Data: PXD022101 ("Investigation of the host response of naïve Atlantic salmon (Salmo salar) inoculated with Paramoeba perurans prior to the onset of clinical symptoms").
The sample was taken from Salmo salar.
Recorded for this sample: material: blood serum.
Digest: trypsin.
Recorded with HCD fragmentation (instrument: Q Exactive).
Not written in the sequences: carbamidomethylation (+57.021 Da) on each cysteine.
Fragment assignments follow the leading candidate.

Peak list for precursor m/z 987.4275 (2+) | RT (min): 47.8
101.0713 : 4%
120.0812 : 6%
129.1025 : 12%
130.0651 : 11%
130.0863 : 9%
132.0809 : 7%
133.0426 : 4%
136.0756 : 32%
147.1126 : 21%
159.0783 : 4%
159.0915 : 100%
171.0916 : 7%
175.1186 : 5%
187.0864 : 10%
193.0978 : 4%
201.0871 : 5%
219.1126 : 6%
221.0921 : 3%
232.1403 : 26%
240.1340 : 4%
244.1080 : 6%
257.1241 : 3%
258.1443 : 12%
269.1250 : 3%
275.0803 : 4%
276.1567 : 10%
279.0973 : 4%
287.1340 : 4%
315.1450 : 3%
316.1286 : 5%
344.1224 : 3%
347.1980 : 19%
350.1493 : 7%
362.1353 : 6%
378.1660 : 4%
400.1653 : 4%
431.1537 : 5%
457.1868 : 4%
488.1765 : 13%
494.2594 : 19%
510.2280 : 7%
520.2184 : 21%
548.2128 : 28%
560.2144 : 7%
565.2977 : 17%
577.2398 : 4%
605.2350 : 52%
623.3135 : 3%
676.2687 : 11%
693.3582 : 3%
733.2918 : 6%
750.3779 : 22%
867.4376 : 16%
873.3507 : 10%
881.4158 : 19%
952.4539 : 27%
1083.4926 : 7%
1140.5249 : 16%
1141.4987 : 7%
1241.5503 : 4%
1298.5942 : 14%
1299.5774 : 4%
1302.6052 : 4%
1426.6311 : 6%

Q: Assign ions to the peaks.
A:
imm Q 101.0713
imm F 120.0812
y_1-H2O 129.1025
y_1-NH3 130.0863
imm Y 136.0756
y_1 147.1126
imm W 159.0915
int AE 201.0871
int AF 219.1126
int WG 244.1080
int GQA 257.1241
y_2-H2O 258.1443
y_2 276.1567
int GAGT 287.1340
int WGA 315.1450
b_3-H2O 344.1224
int YW 350.1493
b_3 362.1353
y_4 494.2594
a_4 520.2184
b_4 548.2128
y_5 565.2977
a_5 577.2398
b_5 605.2350
b_6 676.2687
y_6 693.3582
b_7 733.2918
y_7 750.3779
b_9-H2O 873.3507
y_8 881.4158
y_9 952.4539
y_10 1083.4926
y_11 1140.5249
y_12 1241.5503
y_13 1298.5942
y_15 1426.6311

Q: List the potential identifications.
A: (pyro)-QSYWGAGTGMAMGQAFAEK [99%]